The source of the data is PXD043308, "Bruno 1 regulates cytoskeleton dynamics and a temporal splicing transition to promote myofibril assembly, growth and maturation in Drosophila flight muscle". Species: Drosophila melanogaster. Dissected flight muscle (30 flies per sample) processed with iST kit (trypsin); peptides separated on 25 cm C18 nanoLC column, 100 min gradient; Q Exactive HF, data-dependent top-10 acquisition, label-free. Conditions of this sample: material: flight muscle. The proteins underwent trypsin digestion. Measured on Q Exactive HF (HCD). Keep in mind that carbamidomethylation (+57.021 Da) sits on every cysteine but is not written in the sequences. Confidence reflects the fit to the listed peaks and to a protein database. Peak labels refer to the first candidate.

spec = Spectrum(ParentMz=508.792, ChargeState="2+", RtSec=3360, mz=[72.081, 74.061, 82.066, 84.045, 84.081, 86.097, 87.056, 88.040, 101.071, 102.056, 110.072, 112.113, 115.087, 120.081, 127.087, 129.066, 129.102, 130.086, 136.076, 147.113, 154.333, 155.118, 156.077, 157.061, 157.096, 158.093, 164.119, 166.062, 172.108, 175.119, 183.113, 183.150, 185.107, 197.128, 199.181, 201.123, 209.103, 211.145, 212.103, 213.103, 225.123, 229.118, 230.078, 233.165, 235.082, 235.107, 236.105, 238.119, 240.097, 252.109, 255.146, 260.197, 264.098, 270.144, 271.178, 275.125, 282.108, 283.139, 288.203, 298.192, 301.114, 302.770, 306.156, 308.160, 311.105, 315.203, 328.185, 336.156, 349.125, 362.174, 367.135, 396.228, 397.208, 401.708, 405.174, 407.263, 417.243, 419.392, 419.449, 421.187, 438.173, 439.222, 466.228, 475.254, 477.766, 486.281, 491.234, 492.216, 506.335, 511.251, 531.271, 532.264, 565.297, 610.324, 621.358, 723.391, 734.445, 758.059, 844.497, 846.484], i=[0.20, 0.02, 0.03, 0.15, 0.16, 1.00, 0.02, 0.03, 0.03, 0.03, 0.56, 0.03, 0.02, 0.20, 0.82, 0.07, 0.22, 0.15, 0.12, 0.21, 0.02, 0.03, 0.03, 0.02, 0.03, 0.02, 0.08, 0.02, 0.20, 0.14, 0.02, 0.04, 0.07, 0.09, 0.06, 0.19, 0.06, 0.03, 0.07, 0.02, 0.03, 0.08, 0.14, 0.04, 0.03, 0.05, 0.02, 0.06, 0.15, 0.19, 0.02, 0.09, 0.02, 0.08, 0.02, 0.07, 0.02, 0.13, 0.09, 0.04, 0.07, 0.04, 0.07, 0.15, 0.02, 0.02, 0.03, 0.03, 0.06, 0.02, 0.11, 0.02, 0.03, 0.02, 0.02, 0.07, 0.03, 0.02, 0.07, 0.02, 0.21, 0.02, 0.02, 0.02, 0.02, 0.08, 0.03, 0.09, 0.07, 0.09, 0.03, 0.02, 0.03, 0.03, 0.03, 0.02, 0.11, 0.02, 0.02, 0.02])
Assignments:
147.113 → y1+
407.263 → y3+
506.335 → y4+
235.107 → b2+
511.251 → b4+
610.324 → b5+
129.102 → y1-H2O+
130.086 → y1-NH3+
72.081 → Imm-V
84.081 → Imm-K-NH3
86.097 → Imm-L/I
120.081 → Imm-F
136.076 → Imm-Y
Candidate sequences:
  SFYIVLFK - fairly high, 85%
Mods: none | Share of listed intensity explained: 30% | Bond coverage: 4 of 7 | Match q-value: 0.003 | Protein: BcDNA.GH11023 (Nulp1, Q9Y109) | Position in protein: 330-337 | Taxon: Drosophila melanogaster